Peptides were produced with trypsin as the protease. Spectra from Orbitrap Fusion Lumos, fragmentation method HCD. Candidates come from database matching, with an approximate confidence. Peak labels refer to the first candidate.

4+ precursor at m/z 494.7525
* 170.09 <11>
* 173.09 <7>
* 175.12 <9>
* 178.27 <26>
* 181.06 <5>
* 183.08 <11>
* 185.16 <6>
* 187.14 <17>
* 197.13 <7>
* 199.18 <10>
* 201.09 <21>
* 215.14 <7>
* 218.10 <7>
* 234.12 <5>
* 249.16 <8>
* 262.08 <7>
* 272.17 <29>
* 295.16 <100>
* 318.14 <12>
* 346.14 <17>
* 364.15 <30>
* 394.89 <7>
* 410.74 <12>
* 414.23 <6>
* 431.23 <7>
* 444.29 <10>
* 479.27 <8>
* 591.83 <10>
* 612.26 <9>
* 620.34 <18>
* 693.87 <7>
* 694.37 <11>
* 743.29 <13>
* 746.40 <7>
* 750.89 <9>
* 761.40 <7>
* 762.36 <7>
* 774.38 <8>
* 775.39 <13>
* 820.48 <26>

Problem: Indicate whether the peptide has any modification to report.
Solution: Yes, it bears oxidation on M2.

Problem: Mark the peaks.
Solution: 175.12 y1, 444.29 y4, 820.48 y8, 410.74 y8^2, 479.27 y9^2, 591.83 y11^2, 394.89 y11^3, 620.34 y12^2, 693.87 y13^2, 750.89 y14^2, 262.08 b2, 694.37 y13^2 M+1

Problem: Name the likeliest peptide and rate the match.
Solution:
- NM[+15.9949]TLNFGPQHPAAHGVLR, 0.99